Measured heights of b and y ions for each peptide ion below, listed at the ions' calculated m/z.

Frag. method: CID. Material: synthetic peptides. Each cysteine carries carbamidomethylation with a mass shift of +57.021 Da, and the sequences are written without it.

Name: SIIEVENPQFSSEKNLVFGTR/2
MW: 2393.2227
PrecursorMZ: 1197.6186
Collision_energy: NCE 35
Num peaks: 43
333.188 4 y3
443.250 45 b4
480.257 174 y4
542.318 24 b5
575.814 3 y10^2+
579.325 95 y5
619.330 4 y11^2+
671.361 39 b6
692.409 95 y6
756.894 10 y13^2+
785.404 46 b7
794.896 10 b14^2+
805.420 177 y14^2+
806.452 185 y7
851.918 4 b15^2+
862.442 261 y15^2+
882.457 13 b8
908.460 19 b16^2+
926.963 97 y16^2+
934.547 174 y8
957.994 7 b17^2+
976.497 232 y17^2+
1010.515 23 b9
1041.019 148 y18^2+
1063.589 87 y9
1097.561 177 y19^2+
1150.621 185 y10
1154.103 26 y20^2+
1157.584 80 b10
1237.654 361 y11
1244.616 29 b11
1331.648 6 b12
1384.722 228 y12
1460.690 13 b13
1512.781 84 y13
1588.785 17 b14
1609.833 999 y14
1702.828 31 b15
1723.876 243 y15
1815.912 46 b16
1852.919 135 y16
1914.981 76 b17
1951.987 31 y17

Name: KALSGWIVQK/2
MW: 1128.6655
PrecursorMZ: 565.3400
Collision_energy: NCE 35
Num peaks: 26
200.139 71 b2
229.142 3 b5^2+
275.171 133 y2
313.223 92 b3
322.182 2 b6^2+
337.205 2 y5^2+
365.716 7 y6^2+
374.240 219 y3
378.724 15 b7^2+
400.255 103 b4
409.232 1 y7^2+
428.258 17 b8^2+
457.277 64 b5
465.774 8 y8^2+
487.324 155 y4
492.287 21 b9^2+
501.293 8 y9^2+
643.356 140 b6
673.403 109 y5
730.425 354 y6
756.440 387 b7
817.457 694 y7
855.509 615 b8
930.541 775 y8
983.567 381 b9
1001.578 999 y9

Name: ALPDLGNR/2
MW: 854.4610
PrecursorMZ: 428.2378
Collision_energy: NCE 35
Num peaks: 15
175.119 1 y1
185.128 49 b2
282.181 1 b3
289.162 2 y2
336.177 999 y6^2+
346.183 15 y3
392.719 3 y7^2+
397.208 3 b4
459.267 4 y4
510.292 13 b5
567.314 2 b6
574.294 4 y5
671.347 193 y6
681.357 1 b7
784.431 1 y7

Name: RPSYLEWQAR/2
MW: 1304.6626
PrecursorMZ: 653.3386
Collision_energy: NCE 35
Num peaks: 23
246.156 76 y2
254.161 55 b2
309.174 20 b5^2+
341.193 52 b3
345.172 7 y5^2+
374.215 38 y3
466.735 60 b7^2+
483.246 27 y7^2+
504.257 158 b4
530.764 78 b8^2+
560.294 999 y4
566.283 72 b9^2+
575.288 198 y9^2+
617.341 382 b5
689.337 95 y5
746.383 460 b6
802.421 109 y6
932.462 108 b7
965.484 82 y7
1052.516 95 y8
1060.521 130 b8
1131.558 165 b9
1149.569 277 y9

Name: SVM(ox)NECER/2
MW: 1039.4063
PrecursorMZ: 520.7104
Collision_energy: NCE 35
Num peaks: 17
175.119 40 y1
187.108 61 b2
297.121 2 y4^2+
304.162 45 y2
334.143 53 b3
354.142 4 y5^2+
427.660 999 y6^2+
448.186 24 b4
464.192 182 y3
477.194 53 y7^2+
577.229 60 b5
593.235 66 y4
707.278 287 y5
737.259 12 b6
854.313 376 y6
866.302 22 b7
953.382 1 y7

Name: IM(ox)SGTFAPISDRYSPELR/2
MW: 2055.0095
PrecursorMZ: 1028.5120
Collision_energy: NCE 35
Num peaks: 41
288.203 83 y2
348.159 3 b3
405.180 5 b4
417.246 4 y3
506.228 9 b5
514.298 128 y4
601.330 74 y5
618.323 13 y10^2+
653.296 19 b6
666.849 95 y11^2+
702.367 91 y12^2+
724.333 68 b7
728.350 18 b13^2+
764.394 259 y6
771.867 16 b14^2+
775.902 105 y13^2+
820.393 12 b15^2+
821.386 20 b8
826.426 53 y14^2+
854.936 120 y15^2+
898.452 282 y16^2+
920.495 999 y7
934.470 48 b9
941.456 35 b17^2+
971.970 124 y17^2+
1021.502 26 b10
1035.522 22 y8
1122.554 23 y9
1136.529 216 b11
1235.638 10 y10
1292.630 38 b12
1332.691 67 y11
1403.728 14 y12
1455.694 40 b13
1542.726 76 b14
1550.796 5 y13
1639.778 4 b15
1651.844 3 y14
1708.865 2 y15
1768.821 371 b16
1881.905 118 b17

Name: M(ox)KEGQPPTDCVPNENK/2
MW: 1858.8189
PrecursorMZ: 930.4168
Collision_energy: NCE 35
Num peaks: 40
261.156 4 y2
276.138 11 b2
390.198 10 y3
405.180 32 b3
443.210 6 b8^2+
462.202 13 b4
488.214 1 y8^2+
504.241 14 y4
580.739 3 b10^2+
587.264 2 y10^2+
590.260 248 b5
601.294 336 y5
630.273 5 b11^2+
635.790 32 y11^2+
687.313 19 b6
700.362 30 y6
728.330 4 y13^2+
735.821 4 b13^2+
784.366 11 b7
792.852 12 y14^2+
800.343 16 b14^2+
856.899 46 y15^2+
857.364 46 b15^2+
860.393 212 y7
885.413 46 b8
975.420 31 y8
1000.440 182 b9
1076.468 23 y9
1160.471 21 b10
1173.521 70 y10
1259.539 319 b11
1270.573 999 y11
1356.592 6 b12
1398.632 9 y12
1455.653 79 y13
1470.635 9 b13
1584.696 50 y14
1599.678 58 b14
1712.791 1 y15
1713.721 3 b15

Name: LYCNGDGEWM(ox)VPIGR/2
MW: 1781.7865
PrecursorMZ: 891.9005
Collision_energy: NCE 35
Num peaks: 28
277.155 8 b2
345.224 8 y3
437.185 23 b3
442.277 999 y4
502.255 15 y8^2+
541.346 204 y5
551.228 21 b4
588.279 8 y10^2+
608.250 50 b5
688.381 145 y6
723.277 98 b6
753.827 344 y13^2+
780.298 21 b7
835.359 119 y14^2+
874.460 695 y7
909.341 40 b8
1003.503 42 y8
1060.524 190 y9
1095.420 52 b9
1175.551 57 y10
1232.573 89 y11
1242.455 92 b10
1341.524 665 b11
1346.616 99 y12
1438.577 17 b12
1506.646 38 y13
1551.661 92 b13
1608.682 37 b14

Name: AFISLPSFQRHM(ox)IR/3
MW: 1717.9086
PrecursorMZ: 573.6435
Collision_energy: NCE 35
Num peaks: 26
175.119 3 y1
218.123 4 y3^2+
219.113 138 b2
288.203 5 y2
332.197 54 b3
364.703 4 y5^2+
419.229 44 b4
428.732 7 y6^2+
502.266 10 y7^2+
532.313 89 b5
545.782 62 y8^2+
594.309 756 y9^2+
629.366 2 b6
642.846 6 b11^2+
650.851 159 y10^2+
694.367 999 y11^2+
716.364 3 b12^2+
716.398 3 b7
728.398 4 y5
750.909 998 y12^2+
772.906 1 b13^2+
824.443 10 y13^2+
856.457 1 y6
863.466 3 b8
991.525 1 b9
1003.525 1 y7

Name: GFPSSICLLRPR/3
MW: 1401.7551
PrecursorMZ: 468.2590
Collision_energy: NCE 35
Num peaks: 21
175.119 1 y1
205.097 90 b2
214.640 1 y3^2+
271.182 2 y4^2+
272.172 1 y2
302.150 5 b3
327.724 1 y5^2+
389.182 4 b4
407.739 5 y6^2+
464.281 1 y7^2+
476.214 2 b5
507.797 19 y8^2+
541.357 1 y4
551.313 37 y9^2+
566.303 39 b10^2+
599.840 999 y10^2+
654.441 1 y5
673.374 3 y11^2+
749.329 1 b7
862.413 1 b8
975.497 1 b9

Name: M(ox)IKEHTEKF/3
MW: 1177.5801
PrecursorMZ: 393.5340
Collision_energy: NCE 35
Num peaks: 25
166.086 127 y1
195.114 3 b3^2+
212.116 1 y3^2+
259.636 19 b4^2+
261.127 42 b2
262.639 46 y4^2+
294.181 60 y2
328.165 237 b5^2+
331.169 48 y5^2+
378.689 141 b6^2+
389.222 6 b3
395.690 8 y6^2+
423.224 49 y3
443.210 69 b7^2+
459.738 233 y7^2+
507.258 394 b8^2+
516.280 999 y8^2+
518.264 44 b4
524.271 214 y4
655.323 25 b5
661.330 11 y5
756.371 9 b6
790.373 5 y6
885.413 19 b7
918.468 1 y7

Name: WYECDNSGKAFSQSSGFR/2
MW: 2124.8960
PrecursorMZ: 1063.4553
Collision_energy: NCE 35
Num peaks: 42
322.187 43 y2
350.150 12 b2
466.241 82 y4
479.193 43 b3
553.273 132 y5
586.296 30 y11^2+
606.243 21 b10^2+
639.223 39 b4
681.331 95 y6
686.834 105 y13^2+
723.293 4 b12^2+
744.347 12 y14^2+
754.250 157 b5
768.363 504 y7
787.322 36 b13^2+
824.363 442 y15^2+
830.838 71 b14^2+
868.293 58 b6
874.354 46 b15^2+
888.884 422 y16^2+
902.865 64 b16^2+
915.432 663 y8
955.325 130 b7
970.416 136 y17^2+
976.399 77 b17^2+
986.469 999 y9
1012.346 79 b8
1114.564 86 y10
1140.442 185 b9
1171.585 311 y11
1211.479 254 b10
1258.617 281 y12
1358.547 246 b11
1372.660 546 y13
1445.579 55 b12
1487.687 111 y14
1573.638 54 b13
1647.718 89 y15
1660.670 70 b14
1747.702 40 b15
1776.761 43 y16
1804.723 36 b16

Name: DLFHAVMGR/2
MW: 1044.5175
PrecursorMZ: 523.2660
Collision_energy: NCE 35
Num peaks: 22
175.119 67 y1
229.118 116 b2
232.140 64 y2
257.126 47 b4^2+
267.147 39 y5^2+
335.676 811 y6^2+
342.179 5 b6^2+
363.181 218 y3
376.187 37 b3
407.699 4 b7^2+
409.211 831 y7^2+
462.249 523 y4
465.753 396 y8^2+
513.246 288 b4
533.286 999 y5
584.283 254 b5
670.345 603 y6
683.351 156 b6
814.392 54 b7
817.414 189 y7
871.413 46 b8
930.498 2 y8